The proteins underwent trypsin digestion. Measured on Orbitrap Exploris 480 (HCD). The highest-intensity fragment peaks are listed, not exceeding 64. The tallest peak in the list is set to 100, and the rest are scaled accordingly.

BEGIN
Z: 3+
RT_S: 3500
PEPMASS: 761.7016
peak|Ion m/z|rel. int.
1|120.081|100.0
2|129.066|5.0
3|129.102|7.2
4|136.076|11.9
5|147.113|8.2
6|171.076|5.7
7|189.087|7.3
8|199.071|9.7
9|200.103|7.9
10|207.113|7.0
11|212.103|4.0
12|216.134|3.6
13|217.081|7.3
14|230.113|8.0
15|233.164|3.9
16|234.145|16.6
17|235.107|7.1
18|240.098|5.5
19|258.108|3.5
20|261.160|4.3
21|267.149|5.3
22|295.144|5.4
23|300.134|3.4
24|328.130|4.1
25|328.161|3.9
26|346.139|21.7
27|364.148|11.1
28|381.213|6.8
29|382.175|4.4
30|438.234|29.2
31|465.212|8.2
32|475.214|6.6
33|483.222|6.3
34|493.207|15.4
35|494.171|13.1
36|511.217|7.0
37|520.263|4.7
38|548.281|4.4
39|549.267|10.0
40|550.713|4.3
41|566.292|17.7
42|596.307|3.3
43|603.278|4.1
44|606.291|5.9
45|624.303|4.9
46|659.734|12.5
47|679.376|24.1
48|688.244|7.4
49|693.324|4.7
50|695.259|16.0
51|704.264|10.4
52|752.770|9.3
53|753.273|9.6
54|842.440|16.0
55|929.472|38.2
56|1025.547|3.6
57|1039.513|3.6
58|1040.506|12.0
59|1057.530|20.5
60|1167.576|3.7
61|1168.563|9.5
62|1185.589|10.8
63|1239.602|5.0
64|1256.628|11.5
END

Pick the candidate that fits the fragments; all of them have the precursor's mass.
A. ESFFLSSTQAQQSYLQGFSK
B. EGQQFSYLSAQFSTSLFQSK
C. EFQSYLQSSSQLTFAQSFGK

Candidate A: ESFFLSSTQAQQSYLQGFSK.

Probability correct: 0.99
Fragment annotation: 120.081 [immonium F] | 129.102 [y1-H2O+] | 136.076 [immonium Y] | 147.113 [y1+] | 189.087 [a2+] | 199.071 [b2-H2O+] | 200.103 [int QA] | 207.113 [int SF-CO] | 212.103 [int TQ-H2O] | 216.134 [y2-H2O+] | 217.081 [b2+] | 230.113 [int TQ] | 233.164 [int FL-CO] | 234.145 [y2+] | 235.107 [int SF] | 261.160 [int FL] | 267.149 [int FF-CO] | 295.144 [int FF] | 328.161 [int QAQ] | 346.139 [b3-H2O+] | 364.148 [b3+] | 381.213 [y3+] | 382.175 [int SFF] | 438.234 [y4+] | 483.222 [a4+] | 493.207 [b4-H2O+] | 511.217 [b4+] | 520.263 [y9-H2O++] | 548.281 [y5-H2O+] | 549.267 [y5-NH3+] | 566.292 [y5+] | 596.307 [a5+] | 606.291 [b5-H2O+] | 624.303 [b5+] | 679.376 [y6+] | 693.324 [b6-H2O+] | 842.440 [y7+] | 929.472 [y8+] | 1039.513 [y9-H2O+] | 1040.506 [y9-NH3+] | 1057.530 [y9+] | 1167.576 [y10-H2O+] | 1168.563 [y10-NH3+] | 1185.589 [y10+] | 1239.602 [y11-NH3+] | 1256.628 [y11+]